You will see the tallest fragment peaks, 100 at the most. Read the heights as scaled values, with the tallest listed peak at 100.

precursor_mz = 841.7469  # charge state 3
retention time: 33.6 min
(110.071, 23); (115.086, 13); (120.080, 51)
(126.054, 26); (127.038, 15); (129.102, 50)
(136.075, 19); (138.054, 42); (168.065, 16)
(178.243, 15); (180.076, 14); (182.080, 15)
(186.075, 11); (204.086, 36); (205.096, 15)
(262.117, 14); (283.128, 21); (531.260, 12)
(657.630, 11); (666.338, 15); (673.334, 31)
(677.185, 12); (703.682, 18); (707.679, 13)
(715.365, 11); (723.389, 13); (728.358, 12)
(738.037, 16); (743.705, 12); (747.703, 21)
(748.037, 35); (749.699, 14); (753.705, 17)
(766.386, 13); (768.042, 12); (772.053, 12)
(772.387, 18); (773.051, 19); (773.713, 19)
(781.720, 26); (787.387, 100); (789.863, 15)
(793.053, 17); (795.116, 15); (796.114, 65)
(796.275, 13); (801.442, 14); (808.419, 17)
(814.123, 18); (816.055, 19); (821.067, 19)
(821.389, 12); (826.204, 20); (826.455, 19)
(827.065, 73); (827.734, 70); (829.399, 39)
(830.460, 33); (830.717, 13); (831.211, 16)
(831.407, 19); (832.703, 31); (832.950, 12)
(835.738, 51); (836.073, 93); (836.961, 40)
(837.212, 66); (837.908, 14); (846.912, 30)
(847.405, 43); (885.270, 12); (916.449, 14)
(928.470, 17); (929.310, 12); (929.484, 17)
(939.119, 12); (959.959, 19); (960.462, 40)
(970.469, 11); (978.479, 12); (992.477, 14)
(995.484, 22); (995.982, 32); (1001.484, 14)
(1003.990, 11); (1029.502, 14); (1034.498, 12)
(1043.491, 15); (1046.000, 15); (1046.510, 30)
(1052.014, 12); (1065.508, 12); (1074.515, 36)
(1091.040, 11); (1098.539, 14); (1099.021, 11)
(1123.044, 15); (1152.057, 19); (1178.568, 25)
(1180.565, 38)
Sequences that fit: {"FGGPGTASRPSSSRSYVTTSTRTY": "90%"}
Mods: none | Formula: C107H167N33O38 | Precursor error: +1.5 ppm | Share of listed intensity explained: 33% | Bonds covered: 11 of 23 | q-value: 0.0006 | Protein match: Vimentin (VIM, P08670) | Taxon: Homo sapiens | Neutral mass: 2522.219 Da
Fragment ions: {"182.080": "y1+", "283.128": "y2+", "728.358": "y6+", "829.399": "y7+", "1178.568": "y10+", "846.912": "y15++", "1003.990": "y18++", "773.713": "y22+++", "205.096": "b2+", "262.117": "b3+", "831.407": "b9+", "928.470": "b10+", "673.334": "b14++", "992.477": "b20++", "1074.515": "y9-NH3+", "837.908": "y15-H2O++", "916.449": "y16-NH3++", "959.959": "y17-NH3++", "995.484": "y18-NH3++", "1046.000": "y19-NH3++", "1123.044": "y21-NH3++", "789.863": "b16-NH3++", "1034.498": "b21-NH3++", "835.738": "precursor-H2O+++", "836.073": "precursor-NH3+++", "120.080": "F immonium", "136.075": "Y immonium", "960.462": "y17-NH3++ M+1", "995.982": "y18-NH3++ M+1", "1046.510": "y19-NH3++ M+1"}

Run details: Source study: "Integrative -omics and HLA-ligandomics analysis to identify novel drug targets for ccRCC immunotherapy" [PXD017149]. Sample from Homo sapiens. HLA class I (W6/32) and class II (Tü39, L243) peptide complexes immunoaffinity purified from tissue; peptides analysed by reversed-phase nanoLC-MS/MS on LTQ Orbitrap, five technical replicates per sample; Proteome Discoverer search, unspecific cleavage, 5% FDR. The sample: material: tumor tissue; clinical group: clear cell renal cell carcinoma; extract: HLA class II peptides (Tü39 and L243 immunoprecipitation). Data were acquired on peptides that had not been treated with a protease. The fragmentation method was HCD, and the measurements were made on LTQ Orbitrap.